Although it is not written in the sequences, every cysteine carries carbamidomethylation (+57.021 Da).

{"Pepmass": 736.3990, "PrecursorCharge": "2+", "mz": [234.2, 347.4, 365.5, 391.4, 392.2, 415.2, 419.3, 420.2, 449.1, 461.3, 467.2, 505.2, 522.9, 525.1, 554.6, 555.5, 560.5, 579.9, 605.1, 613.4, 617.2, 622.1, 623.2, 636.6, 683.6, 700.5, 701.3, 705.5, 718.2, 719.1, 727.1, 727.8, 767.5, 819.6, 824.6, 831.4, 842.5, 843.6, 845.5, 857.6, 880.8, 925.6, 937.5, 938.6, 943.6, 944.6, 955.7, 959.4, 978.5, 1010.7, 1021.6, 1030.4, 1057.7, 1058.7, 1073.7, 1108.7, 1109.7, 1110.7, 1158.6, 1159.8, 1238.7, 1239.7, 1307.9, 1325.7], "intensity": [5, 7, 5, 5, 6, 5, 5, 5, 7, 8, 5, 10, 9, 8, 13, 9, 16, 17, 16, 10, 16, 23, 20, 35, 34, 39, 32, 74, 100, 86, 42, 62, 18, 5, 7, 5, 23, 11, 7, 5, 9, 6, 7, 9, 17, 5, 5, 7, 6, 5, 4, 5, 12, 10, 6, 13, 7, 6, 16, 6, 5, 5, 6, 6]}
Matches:
#1 SLLTNTHPNFLSK: 99%
Elemental formula: C66H106N18O20
Theoretical neutral mass: 1470.7831 Da
Matched intensity: 39%
Cleavages seen: 10 of 12
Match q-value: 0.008
Source protein: Transcription regulatory protein SNF2 (SNF2, P22082)
Residues: 558-570
Taxon: Saccharomyces cerevisiae
Cleavage: one end was not made by the enzyme
Order not fixed by the main ion series: S1-L2, P8-N9
Peak labels: 705.5: y6 | 727.8: precursor-H2O^2 | 636.6: y11^2 | 842.5: y7 | 767.5: b7 | 943.6: y8 | 579.9: y10^2 | 1158.6: y10 | 1108.7: b10-NH3 | 1057.7: y9 | 843.6: y7 iso1 | 1058.7: y9 iso1 | 613.4: b6-NH3 | 1109.7: b10-NH3 iso1 | 347.4: y3 | 824.6: y7-H2O | 1159.8: y10 iso1 | 1325.7: b12 | 978.5: b9 | 1307.9: b12-H2O | 925.6: y8-H2O | 1238.7: b11 | 944.6: y8 iso1 | 234.2: y2 | 1239.7: b11 iso1 | 415.2: b4

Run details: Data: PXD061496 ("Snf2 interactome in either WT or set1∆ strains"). This sample is of Saccharomyces cerevisiae origin. Recorded for this sample: material: Snf2-GFP affinity purification; extract: GFP nanobody pull-down, in-gel trypsin digest. The protein sample was treated with trypsin for digestion. MS/MS acquired on Orbitrap Fusion. Fragment tolerance: 0.5 m/z.